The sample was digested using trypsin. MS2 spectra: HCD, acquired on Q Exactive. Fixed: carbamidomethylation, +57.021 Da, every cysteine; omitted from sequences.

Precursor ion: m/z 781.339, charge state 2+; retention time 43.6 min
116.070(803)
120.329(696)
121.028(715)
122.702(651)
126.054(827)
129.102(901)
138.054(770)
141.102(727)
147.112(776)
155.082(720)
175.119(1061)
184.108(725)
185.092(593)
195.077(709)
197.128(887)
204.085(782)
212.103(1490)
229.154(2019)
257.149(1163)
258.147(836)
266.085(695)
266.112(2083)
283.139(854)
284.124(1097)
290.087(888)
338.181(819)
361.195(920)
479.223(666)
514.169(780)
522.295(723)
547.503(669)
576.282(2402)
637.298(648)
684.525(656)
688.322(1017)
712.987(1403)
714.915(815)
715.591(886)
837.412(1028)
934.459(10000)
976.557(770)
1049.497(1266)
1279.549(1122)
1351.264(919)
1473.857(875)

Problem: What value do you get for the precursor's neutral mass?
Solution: 1560.663 Da = 2 × (m/z − 1.00728).

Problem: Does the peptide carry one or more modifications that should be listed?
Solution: No modifications to list.

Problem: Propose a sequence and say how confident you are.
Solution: NPADDDPGEEALYR
Confidence in the match: 99%

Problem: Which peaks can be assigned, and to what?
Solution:
- 155.082: int(PG)
- 175.119: y1
- 184.108: a2
- 195.077: b2-NH3
- 212.103: b2
- 266.112: b3-NH3
- 283.139: b3
- 284.124: int(PAD)
- 338.181: y2
- 522.295: y4
- 837.412: y7
- 934.459: y8
- 1049.497: y9
- 1279.549: y11

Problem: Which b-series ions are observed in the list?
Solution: b2 and b3.

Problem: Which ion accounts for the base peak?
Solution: Assignment for m/z 934.459: y8, i.e. the last 8 residues (PGEEALYR), charge 1+.

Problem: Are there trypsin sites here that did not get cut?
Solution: No site was missed.

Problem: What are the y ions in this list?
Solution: y1, y2, y4, y7, y8, y9 and y11.